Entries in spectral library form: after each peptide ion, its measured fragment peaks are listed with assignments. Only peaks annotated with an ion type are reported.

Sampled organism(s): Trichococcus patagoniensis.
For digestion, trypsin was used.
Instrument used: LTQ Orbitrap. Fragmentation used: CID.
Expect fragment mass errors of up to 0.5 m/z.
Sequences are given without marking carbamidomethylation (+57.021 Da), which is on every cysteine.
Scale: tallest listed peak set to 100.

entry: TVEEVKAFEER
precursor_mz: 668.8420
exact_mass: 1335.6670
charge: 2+
peakList:
  201.12: 5  # b2
  304.27: 44  # y2
  312.14: 7  # b3-H2O
  329.93: 8  # b3
  433.34: 15  # y3
  459.05: 29  # b4
  504.41: 8  # y8 2+
  558.09: 20  # b5
  568.85: 92  # y9 2+
  580.33: 32  # y4
  618.29: 10  # y10 2+
  651.31: 100  # y5
  652.43: 8  # y5 M+1
  659.89: 50  # parent-H2O 2+
  686.22: 10  # b6
  757.26: 21  # b7
  779.37: 89  # y6
  780.48: 11  # y6 M+1
  878.49: 48  # y7
  879.59: 5  # y7 M+1
  904.28: 13  # b8
  1007.35: 30  # y8
  1033.37: 64  # b9
  1136.51: 46  # y9
  1162.48: 9  # b10
Reliability: 99%

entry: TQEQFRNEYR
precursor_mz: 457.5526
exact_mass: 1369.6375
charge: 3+
peakList:
  229.94: 7  # b2
  338.28: 5  # y2
  341.09: 2  # b3-H2O
  369.24: 2  # y5 2+
  424.06: 2  # y9 3+
  442.89: 4  # y6 2+
  506.93: 9  # y7 2+
  508.35: 2  # b8-H2O 2+
  517.25: 2  # b8 2+
  562.39: 3  # y8-H2O 2+
  571.38: 100  # y8 2+
  635.39: 9  # y9 2+
Reliability: 99%